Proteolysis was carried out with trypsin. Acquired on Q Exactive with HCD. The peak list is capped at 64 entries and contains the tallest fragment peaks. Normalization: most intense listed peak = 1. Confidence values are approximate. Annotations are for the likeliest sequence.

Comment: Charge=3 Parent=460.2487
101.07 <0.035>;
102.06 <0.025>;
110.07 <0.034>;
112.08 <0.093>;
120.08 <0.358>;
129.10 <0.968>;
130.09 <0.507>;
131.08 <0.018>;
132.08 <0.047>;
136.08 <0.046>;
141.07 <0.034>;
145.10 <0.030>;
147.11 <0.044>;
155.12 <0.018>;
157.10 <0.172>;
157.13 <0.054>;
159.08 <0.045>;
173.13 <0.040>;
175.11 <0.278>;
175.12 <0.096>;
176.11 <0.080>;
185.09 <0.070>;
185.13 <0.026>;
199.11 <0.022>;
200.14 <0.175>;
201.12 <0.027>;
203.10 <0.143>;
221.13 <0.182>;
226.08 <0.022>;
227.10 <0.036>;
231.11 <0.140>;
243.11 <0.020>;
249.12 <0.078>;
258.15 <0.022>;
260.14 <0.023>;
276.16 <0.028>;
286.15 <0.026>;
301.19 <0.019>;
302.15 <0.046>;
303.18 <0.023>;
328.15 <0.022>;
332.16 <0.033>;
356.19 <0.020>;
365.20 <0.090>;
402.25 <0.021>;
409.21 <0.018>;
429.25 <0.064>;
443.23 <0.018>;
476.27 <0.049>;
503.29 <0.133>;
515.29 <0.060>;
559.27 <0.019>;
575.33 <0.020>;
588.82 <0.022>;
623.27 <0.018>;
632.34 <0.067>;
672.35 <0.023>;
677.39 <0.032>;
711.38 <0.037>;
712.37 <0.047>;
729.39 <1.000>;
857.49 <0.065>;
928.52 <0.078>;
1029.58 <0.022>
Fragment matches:
y_1: 175.12
y_2: 303.18
y_3: 402.25
y_4: 503.29
y_5: 632.34
y_6: 729.39
y_6 2+: 365.20
y_7: 857.49
y_7 2+: 429.25
y_8: 928.52
y_9: 1029.58
y_9 2+: 515.29
y_10 2+: 588.82
b_2: 203.10
y_2-NH3: 286.15
y_6-H2O: 711.38
y_6-NH3: 712.37
y_6-H2O 2+: 356.19
b_2-H2O: 185.09
b_3-H2O: 332.16
a_2: 175.11
internal-TV-CO: 173.13
internal-PE-CO: 199.11
internal-AK: 200.14
internal-TV: 201.12
internal-TF-CO: 221.13
internal-PE: 227.10
internal-TF-H2O: 231.11
internal-TF: 249.12
internal-TAK: 301.19
internal-PET: 328.15
Q immonium: 101.07
E immonium: 102.06
F immonium: 120.08
Peptide call: TTFTAKPETVQR [0.99]
Theoretical neutral mass: 1377.7252 Da
Precursor mass error: -0.7 ppm
Intensity explained: 58%
Cleavages seen: 10 of 11
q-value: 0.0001
Precursor neutral mass: 1377.724 Da
Stretches of unproven order: none